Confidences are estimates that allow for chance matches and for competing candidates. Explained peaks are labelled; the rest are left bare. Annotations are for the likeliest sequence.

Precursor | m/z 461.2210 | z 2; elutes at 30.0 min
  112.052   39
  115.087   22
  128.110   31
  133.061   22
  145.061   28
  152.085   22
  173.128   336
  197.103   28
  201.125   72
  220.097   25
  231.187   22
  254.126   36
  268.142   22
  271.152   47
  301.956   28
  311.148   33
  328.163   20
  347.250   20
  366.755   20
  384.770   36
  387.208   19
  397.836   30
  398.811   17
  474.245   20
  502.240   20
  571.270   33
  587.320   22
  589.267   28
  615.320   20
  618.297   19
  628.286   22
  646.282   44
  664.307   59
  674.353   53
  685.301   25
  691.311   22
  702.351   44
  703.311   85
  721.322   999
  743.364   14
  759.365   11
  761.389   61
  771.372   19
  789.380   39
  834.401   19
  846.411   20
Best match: unidentified

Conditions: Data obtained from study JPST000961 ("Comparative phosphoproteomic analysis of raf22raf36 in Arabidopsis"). Sample source (organism): Arabidopsis thaliana. Proteins were digested with trypsin. The data come from TripleTOF 5600.